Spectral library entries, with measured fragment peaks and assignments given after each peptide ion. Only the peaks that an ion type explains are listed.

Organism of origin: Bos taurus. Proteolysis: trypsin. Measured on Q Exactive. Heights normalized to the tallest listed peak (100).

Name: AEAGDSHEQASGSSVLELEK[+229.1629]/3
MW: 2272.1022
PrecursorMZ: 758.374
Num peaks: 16
102.0549 20 imm E
110.0710 57 imm H
173.0920 24 a2
201.0867 40 b2
230.1700 100 intact tag
376.2754 100 y1
505.3180 93 y2
618.4016 72 y3
648.7596 13 b14-18^2
729.4338 14 y4-18
747.4427 59 y4
797.3089 13 b8
860.5314 39 y5
925.3640 12 b9
996.3980 14 b10
1296.5092 16 b14-18
Certainty: 99%

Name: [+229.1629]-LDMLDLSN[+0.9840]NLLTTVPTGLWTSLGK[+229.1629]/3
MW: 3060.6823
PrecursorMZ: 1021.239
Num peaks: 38
159.0914 19 imm W
171.1128 6 internal GL
199.1072 7 internal PT
202.0826 6 internal N[+0.9840]N-28
215.1398 5 internal LT
227.1747 5 internal LL
230.0767 14 internal N[+0.9840]N
230.1701 39 intact tag
238.1188 10 internal PTG-18
256.1285 10 internal PTG
280.1651 10 internal TVP-18
298.1754 6 internal TVP
299.0993 6 internal SN[+0.9840]N-18
317.1093 20 internal SN[+0.9840]N
341.2188 15 internal NLL
369.2122 13 internal PTGL
376.2755 28 y1
433.2969 45 y2
458.2823 13 b2
546.3820 17 y3
589.3174 11 b3
633.4119 29 y4
644.8747 9 y10^2
645.3762 10 y10^2 iso1
702.4089 17 b4
734.4608 26 y5
817.4322 62 b5
920.5469 27 y6
930.5184 46 b6
999.5402 10 b7-18
1017.5472 28 b7
1090.6334 6 y8
1132.5764 11 b8
1246.6281 24 b9
1271.7264 5 y10-17
1288.7487 100 y10
1359.6978 20 b10
1472.7847 6 b11
Certainty: 90%
Competing matches: [+229.1629]-LDMLDLSNN[+0.9840]LLTTVPTGLWTSLGK[+229.1629] (prob. 5%)

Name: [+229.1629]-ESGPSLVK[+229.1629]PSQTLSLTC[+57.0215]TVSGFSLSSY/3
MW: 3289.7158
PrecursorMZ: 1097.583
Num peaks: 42
120.0806 32 imm F
133.0428 6 imm C(cam)
136.0756 21 imm Y
147.0766 6 internal SS-28
173.1283 13 internal SL-28
175.0712 10 internal SS
182.0810 16 y1
201.1234 17 internal SL
230.1700 34 intact tag
251.1023 5 y2-18
269.1126 12 y2
270.1443 8 internal TVS-18
274.1188 7 internal SGF-18
288.1558 7 internal TVS
292.1290 11 internal SGF
356.1458 8 y3
359.2123 10 b1
361.1513 8 internal C[+57.0215]TV
446.2420 8 b2
503.2635 6 b3
628.8837 100 b8^2
720.9251 6 b10^2
784.9545 8 b11^2
785.4577 10 b11^2 iso1
800.4346 10 b6
835.4828 20 b12^2
892.0203 28 b13^2
899.5050 13 b7
926.5313 19 b14-18^2
935.5406 33 b14^2
983.0755 12 b15-18^2
992.0788 20 b15^2
1033.5872 6 b16-18^2
1042.6047 21 b16^2
1122.6222 9 b17^2
1164.1398 14 b18-18^2
1173.1437 13 b18^2
1213.6775 6 b19-18^2
1214.1642 8 b19-17^2
1222.6759 9 b19^2
1256.7571 13 b8
1266.2009 8 b20^2
Certainty: 99%

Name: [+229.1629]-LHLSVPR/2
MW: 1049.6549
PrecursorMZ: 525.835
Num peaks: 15
110.0712 43 imm H
112.0869 9 imm R-17
158.0924 10 y1-17
175.1189 32 y1
230.1703 100 intact tag
255.1450 17 y2-17
272.1718 11 y2
315.2596 8 a1
331.7127 9 b4-18^2
340.7180 10 b4^2
343.2558 13 b1
480.3155 9 b2
571.3542 6 y5
680.4312 7 b4
708.4131 10 y6
Certainty: 95%

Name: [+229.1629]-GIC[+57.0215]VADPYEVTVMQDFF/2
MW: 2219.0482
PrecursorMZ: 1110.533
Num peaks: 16
104.0527 10 imm M
120.0806 22 imm F
133.0431 8 imm C(cam)
136.0756 22 imm Y
230.1697 22 intact tag
375.1319 22 internal MQD
390.1649 22 internal PYE
400.2748 9 b2
560.3035 11 b3
631.3749 5 a4
659.3758 9 b4
730.4134 20 b5
845.4384 100 b6
1105.5596 13 b8
1234.5913 16 b9
1333.6521 8 b10
Certainty: 99%